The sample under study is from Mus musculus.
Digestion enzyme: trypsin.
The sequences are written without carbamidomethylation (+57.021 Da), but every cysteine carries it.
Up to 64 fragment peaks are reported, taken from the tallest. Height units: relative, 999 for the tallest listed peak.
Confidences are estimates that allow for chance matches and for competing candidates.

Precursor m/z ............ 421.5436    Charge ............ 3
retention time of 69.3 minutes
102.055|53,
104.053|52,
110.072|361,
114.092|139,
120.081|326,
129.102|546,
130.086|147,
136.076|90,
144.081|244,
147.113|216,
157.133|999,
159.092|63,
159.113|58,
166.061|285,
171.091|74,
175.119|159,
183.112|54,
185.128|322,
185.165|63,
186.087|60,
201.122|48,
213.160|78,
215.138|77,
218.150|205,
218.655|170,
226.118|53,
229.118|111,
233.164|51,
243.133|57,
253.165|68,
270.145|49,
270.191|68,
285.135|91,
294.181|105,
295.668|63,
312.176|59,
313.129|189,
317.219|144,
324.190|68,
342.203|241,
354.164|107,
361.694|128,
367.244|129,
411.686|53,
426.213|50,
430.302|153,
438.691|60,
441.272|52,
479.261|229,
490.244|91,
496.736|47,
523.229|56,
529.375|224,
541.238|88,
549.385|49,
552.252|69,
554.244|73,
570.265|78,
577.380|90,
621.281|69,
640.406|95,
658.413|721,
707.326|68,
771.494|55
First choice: [Formyl]-HFLDDKGQFK
How sure: 85%
Modified residues: formylation on the N-terminus
Mass error: -0.1 ppm
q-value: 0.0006
Observed mass: 1261.609 Da
Residues the ladder does not order: D5-K6, G7-Q8
Peak identities: immonium H 110.07, immonium F 120.08, y1-H2O 129.10, y1-NH3 130.09, y1 147.11, b1 166.06, a2 285.14, y2 294.18, y5-NH3²⁺ 295.67, b2 313.13, y6²⁺ 361.69, b3 426.21, y4 479.26, b4-H2O 523.23, b4 541.24